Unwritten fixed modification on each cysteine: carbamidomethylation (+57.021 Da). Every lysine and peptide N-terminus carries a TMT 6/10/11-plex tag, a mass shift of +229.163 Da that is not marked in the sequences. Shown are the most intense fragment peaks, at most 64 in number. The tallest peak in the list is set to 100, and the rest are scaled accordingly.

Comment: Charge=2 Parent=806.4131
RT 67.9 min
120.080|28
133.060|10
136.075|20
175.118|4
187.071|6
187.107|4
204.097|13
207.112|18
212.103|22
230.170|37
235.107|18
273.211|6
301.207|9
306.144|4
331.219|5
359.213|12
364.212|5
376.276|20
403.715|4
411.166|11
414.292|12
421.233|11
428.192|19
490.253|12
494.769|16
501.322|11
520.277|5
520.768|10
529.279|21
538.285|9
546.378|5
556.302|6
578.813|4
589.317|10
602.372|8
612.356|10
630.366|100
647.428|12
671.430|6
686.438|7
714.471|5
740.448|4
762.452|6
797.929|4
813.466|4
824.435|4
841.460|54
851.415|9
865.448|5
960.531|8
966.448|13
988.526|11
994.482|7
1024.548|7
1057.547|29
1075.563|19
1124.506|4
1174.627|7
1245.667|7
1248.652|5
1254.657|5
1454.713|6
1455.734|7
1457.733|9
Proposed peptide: AISEPNFSVAYAN [near certain, 99%]
Mods: only the fixed ones | Elemental formula: C70[13C]4H111N16[15N]O23 | Backbone bonds with an ion: 11 of 12 | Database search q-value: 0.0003 | Neutral mass: 1610.812 Da | Peptide ends: one end was not made by the enzyme | Residues the ladder does not order: P5-N6
Peak assignments:
mz,ion
133.06,y1
204.10,y2
301.21,b1
414.29,b2
501.32,b3
630.37,b4
841.46,b6
988.53,b7
1075.56,b8
1174.63,b9
1245.67,b10
187.07,y2-17
612.36,b4-18
824.44,b6-17
1057.55,b8-18
273.21,a1
602.37,a4
813.47,a6
960.53,a7
187.11,internal-SV
207.11,internal-FS-28
212.10,internal-PN
235.11,internal-FS
306.14,internal-AYA
120.08,imm(F)
136.08,imm(Y)
230.17,intact tag

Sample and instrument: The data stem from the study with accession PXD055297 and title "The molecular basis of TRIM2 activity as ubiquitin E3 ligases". Organisms in this study: Homo sapiens and Mus musculus. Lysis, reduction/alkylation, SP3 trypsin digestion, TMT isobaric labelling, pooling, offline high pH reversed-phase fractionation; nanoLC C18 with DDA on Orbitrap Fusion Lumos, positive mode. Experimental condition: method: TMT isobaric labelling, high pH reversed-phase fractionation, nanoLC-MS/MS DDA; fraction: fraction 10. Protease: trypsin. MS/MS fragmentation: HCD.